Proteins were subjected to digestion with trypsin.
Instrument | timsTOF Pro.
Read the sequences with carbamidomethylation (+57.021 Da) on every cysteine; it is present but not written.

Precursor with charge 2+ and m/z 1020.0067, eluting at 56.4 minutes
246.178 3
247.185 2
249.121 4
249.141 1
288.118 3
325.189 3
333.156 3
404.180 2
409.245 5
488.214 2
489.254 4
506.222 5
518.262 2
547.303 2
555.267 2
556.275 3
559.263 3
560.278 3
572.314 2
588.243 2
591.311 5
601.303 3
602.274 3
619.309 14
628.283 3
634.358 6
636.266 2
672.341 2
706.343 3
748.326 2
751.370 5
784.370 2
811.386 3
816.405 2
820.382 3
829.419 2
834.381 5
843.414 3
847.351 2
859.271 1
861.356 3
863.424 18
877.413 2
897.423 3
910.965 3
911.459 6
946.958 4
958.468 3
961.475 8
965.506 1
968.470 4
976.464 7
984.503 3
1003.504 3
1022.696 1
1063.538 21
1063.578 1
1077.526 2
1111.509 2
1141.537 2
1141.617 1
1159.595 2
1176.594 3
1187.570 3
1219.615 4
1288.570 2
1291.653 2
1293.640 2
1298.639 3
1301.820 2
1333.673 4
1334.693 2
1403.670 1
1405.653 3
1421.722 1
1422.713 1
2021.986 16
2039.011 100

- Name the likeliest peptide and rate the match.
  AFTGEISNGVTVNDPQYVK
Estimated confidence: 99%

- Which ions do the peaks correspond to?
  246.178: y(2)
288.118: int. TGE
409.245: y(3)
488.214: b(5)-H2O
506.222: b(5)
591.311: a(6)
601.303: b(6)-H2O
619.309: b(6)
634.358: y(5)
706.343: b(7)
820.382: b(8)
863.424: y(7)
877.413: b(9)
910.965: y(17)^2
911.459: y(17)^2 13C
958.468: b(10)-H2O
976.464: b(10)
984.503: y(18)^2
1063.538: y(9)
1077.526: b(11)
1176.594: b(12)
1219.615: y(11)
1333.673: y(12)
1403.670: y(13)-NH3
1405.653: b(14)
2039.011: parent

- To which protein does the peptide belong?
  Phosphate-selective porin O and P (SAMN05444388_11164, A0A1M7EWZ4), residues 279 to 297.

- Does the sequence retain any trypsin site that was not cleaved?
  No site was missed.

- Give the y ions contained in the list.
  y2, y3, y5, y7, y9, y11, y12, y17 and y18.